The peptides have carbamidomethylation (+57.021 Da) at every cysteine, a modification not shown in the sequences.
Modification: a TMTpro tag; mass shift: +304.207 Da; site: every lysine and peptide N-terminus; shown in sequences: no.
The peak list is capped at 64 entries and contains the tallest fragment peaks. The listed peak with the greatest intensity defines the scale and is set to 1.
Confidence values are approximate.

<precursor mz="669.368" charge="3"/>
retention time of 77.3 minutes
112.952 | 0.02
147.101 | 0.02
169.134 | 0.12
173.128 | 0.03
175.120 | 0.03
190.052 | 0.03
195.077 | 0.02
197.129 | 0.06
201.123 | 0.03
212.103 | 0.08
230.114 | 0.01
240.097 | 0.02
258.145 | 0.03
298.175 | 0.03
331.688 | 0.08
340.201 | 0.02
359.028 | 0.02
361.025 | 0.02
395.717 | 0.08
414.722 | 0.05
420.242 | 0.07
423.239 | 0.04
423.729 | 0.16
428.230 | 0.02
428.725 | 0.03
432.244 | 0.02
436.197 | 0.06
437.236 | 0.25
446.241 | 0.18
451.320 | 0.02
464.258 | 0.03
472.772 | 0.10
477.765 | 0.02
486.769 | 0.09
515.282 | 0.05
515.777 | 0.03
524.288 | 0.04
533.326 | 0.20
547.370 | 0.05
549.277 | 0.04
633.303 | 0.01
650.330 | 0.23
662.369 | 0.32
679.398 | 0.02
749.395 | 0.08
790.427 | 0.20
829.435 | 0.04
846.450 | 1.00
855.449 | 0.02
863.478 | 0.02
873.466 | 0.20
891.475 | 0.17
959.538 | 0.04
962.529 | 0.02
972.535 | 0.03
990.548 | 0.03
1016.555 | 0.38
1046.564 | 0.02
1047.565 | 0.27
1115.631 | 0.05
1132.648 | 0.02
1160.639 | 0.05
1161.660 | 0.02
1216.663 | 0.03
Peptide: DIEQTVGLPVTLTCR (99%)
Chemical formula: C80[13C]7H149N21[15N]2O28S | Bond coverage: 13 of 14 | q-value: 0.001 | Order not shown by the fragments: T13-C14
Annotated peaks: int. PV-CO 169.134; int. TV-CO 173.128; y1 175.120; int. PV 197.129; int. TV 201.123; int. QT-H2O 212.103; int. QT 230.114; int. TVG 258.145; int. PVT 298.175; y7-H2O++ 414.722; b1 420.242; y7++ 423.729; y3 436.197; b2 533.326; y4 549.277; y5-NH3 633.303; y5 650.330; b3 662.369; y6 749.395; b4 790.427; y7-NH3 829.435; y7 846.450; a5 863.478; b5-H2O 873.466; b5 891.475; y8 959.538; b6-H2O 972.535; b6 990.548; y9 1016.555; b7 1047.565; y10 1115.631; a8 1132.648; b8 1160.639; b8 isotope 1161.660; y11 1216.663

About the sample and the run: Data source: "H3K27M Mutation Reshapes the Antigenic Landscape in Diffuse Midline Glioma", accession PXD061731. The material is from Homo sapiens. Cell pellets lysed in CHAPS buffer; HLA-I complexes immunoprecipitated with W6/32 on magnetic protein A beads; acid elution, C18 cleanup, stepwise acetonitrile fractions pooled into three pools; nanoLC C18 90-min gradient, Orbitrap Exploris 480 DDA, HCD. Conditions of this sample: strain: BT245; material: cells; genotype: H3K27M mutant (parental); health: diffuse midline glioma, H3K27-altered; treatment: untreated; medium: tumour stem medium; extract: HLA class I immunoprecipitation (W6/32). Digestion was done with trypsin. Acquisition details: instrument Orbitrap Exploris 480, fragmentation HCD.